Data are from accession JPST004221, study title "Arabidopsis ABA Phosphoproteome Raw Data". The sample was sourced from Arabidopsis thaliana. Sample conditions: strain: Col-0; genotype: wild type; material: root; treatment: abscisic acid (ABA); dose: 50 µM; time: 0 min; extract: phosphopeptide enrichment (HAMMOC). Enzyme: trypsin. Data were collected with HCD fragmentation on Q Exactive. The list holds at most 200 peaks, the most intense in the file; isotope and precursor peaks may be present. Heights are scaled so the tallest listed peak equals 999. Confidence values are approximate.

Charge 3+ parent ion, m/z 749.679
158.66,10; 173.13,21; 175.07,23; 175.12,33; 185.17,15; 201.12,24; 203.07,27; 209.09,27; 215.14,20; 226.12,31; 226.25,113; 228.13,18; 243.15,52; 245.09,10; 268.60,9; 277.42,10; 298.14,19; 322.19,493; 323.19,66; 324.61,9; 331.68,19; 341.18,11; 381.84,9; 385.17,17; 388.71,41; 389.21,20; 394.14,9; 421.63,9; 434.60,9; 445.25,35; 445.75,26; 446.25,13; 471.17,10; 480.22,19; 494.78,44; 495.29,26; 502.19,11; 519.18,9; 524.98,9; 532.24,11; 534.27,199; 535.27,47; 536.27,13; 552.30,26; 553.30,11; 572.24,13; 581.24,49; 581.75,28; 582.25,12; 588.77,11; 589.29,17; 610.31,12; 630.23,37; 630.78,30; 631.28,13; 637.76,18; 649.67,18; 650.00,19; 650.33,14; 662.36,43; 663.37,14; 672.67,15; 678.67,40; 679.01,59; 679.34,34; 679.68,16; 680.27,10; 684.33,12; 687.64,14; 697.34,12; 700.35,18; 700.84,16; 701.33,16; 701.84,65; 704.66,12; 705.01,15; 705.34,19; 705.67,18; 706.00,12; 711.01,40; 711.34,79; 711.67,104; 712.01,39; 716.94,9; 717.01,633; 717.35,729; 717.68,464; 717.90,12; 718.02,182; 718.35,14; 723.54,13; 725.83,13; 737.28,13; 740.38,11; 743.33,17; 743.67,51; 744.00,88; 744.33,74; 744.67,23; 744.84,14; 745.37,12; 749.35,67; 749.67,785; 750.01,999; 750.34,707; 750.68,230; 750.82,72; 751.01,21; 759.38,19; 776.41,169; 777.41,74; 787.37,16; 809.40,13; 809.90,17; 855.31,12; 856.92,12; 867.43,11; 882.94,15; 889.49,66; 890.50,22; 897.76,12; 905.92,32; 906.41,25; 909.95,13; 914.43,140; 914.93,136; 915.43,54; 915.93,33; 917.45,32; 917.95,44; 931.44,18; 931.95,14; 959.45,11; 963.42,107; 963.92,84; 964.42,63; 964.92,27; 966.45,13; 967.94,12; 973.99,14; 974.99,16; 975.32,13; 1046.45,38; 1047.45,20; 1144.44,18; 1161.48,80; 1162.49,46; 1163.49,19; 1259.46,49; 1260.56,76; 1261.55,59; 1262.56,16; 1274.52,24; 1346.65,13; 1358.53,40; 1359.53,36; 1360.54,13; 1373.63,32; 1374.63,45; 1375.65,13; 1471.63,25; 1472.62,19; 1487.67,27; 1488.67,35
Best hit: DSLS(ph)FQRDDDVINKPDFR
Confidence: 90%
Modifications: phosphorylation on S4
Calculated monoisotopic mass: 2246.0005 Da
Bond coverage: 13 of 17
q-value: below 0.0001
Interpreted peaks: 173.13 -> int(SL-CO), 175.07 -> a_2+, 175.12 -> y_1+, 201.12 -> int(SL), 203.07 -> b_2+, 228.13 -> int(IN), 243.15 -> int(NK), 298.14 -> b_3-H2O+, 322.19 -> y_2+, 323.19 -> y_2+ isotope, 331.68 -> y_5++, 341.18 -> int(KPD), 385.17 -> b_4-H3PO4+, 388.71 -> y_6++, 389.21 -> y_6++ isotope, 445.25 -> y_7++, 445.75 -> y_7++ isotope, 446.25 -> y_7++ 2nd isotope, 494.78 -> y_8++, 495.29 -> y_8++ isotope, 502.19 -> int(RDDD), 532.24 -> b_5-H3PO4+, 534.27 -> y_4+, 535.27 -> y_4+ isotope, 536.27 -> y_4+ 2nd isotope, 552.30 -> y_9++, 581.24 -> b_10-H3PO4++, 581.75 -> b_10-H3PO4++ isotope, 582.25 -> b_10-H3PO4++ 2nd isotope, 630.23 -> b_10++, 630.78 -> b_11-H3PO4++, 631.28 -> b_11-H3PO4++ isotope, 662.36 -> y_5+, 663.37 -> y_5+ isotope, 717.01 -> precursor-H3PO4+++, 717.35 -> precursor-H3PO4+++ isotope, 717.68 -> precursor-H3PO4+++ 2nd isotope, 718.02 -> precursor-H3PO4+++ 3rd isotope, 743.67 -> precursor-H2O+++, 744.00 -> precursor-NH3+++, 744.33 -> precursor-NH3+++ isotope, 744.67 -> precursor-NH3+++ 2nd isotope, 745.37 -> y_12++, 749.67 -> precursor+++, 750.01 -> precursor+++ isotope, 750.34 -> precursor+++ 2nd isotope, 750.68 -> precursor+++ 3rd isotope, 759.38 -> y_6-NH3+, 776.41 -> y_6+, 777.41 -> y_6+ isotope, 809.40 -> y_13++, 809.90 -> y_13++ isotope, 856.92 -> b_15-H3PO4++, 882.94 -> y_14++, 889.49 -> y_7+, 890.50 -> y_7+ isotope, 914.43 -> b_16-H3PO4++, 914.93 -> b_16-H3PO4++ isotope, 915.43 -> b_16-H3PO4++ 2nd isotope, 915.93 -> b_16-H3PO4++ 3rd isotope, 917.45 -> y_15-H3PO4++, 917.95 -> y_15-H3PO4++ isotope, 963.42 -> b_16++, 963.92 -> b_16++ isotope, 964.42 -> b_16++ 2nd isotope, 964.92 -> b_16++ 3rd isotope, 966.45 -> y_15++, 973.99 -> y_16-H3PO4++, 1046.45 -> b_9-H3PO4+, 1047.45 -> b_9-H3PO4+ isotope, 1144.44 -> b_9+, 1161.48 -> b_10-H3PO4+, 1162.49 -> b_10-H3PO4+ isotope, 1163.49 -> b_10-H3PO4+ 2nd isotope, 1259.46 -> b_10+, 1260.56 -> b_11-H3PO4+, 1358.53 -> b_11+, 1359.53 -> b_11+ isotope, 1360.54 -> b_11+ 2nd isotope, 1373.63 -> b_12-H3PO4+, 1374.63 -> b_12-H3PO4+ isotope, 1487.67 -> b_13-H3PO4+, 1488.67 -> b_13-H3PO4+ isotope